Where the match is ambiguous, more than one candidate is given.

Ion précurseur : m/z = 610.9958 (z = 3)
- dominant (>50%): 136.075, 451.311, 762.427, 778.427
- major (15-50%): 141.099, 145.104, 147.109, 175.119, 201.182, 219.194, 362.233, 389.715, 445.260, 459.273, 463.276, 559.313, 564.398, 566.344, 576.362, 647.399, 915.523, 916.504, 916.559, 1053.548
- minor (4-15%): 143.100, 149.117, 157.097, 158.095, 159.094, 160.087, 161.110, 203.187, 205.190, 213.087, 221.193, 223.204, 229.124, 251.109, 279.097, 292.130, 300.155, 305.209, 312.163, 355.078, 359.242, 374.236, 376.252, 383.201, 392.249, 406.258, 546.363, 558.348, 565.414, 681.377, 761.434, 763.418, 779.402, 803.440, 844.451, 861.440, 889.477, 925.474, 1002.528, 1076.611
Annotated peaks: 451.311: y1 +K(+304.21) | 566.344: y2 +D | 681.377: y3 +D | 778.427: y4 +P | 389.715: y4++ | 362.233: b1 +(+304.21)-G | 463.276: b2 +T | 576.362: b3 +I | 647.399: b4 +A | 762.427: b5 +D | 1053.548: b7 +YQ | 558.348: b3-H2O | 213.087: int. PD | 279.097: int. DY | 292.130: int. YQ | 300.155: int. IAD | 136.075: immonium Y | 305.209: tag ion
Hits:
* (+304.21)-GTIADYQPDDK(+304.21) (confidence 99%)
Mods: an iTRAQ 8-plex tag on the N-terminus and an iTRAQ 8-plex tag on K11
Elemental formula: C66[13C]14H127N19[15N]2O27
Theoretical neutral mass: 1829.9621 Da
Precursor mass error: +1.9 ppm
Share of listed intensity explained: 45%
Bond coverage: 9 of 10
Protein's organism: Homo sapiens
Neutral mass: 1829.966 Da

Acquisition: The sample was prepared from Homo sapiens. Experimental condition: strain: Calu-3; material: cells. The peptides result from digestion with trypsin. The instrument was TripleTOF 5600.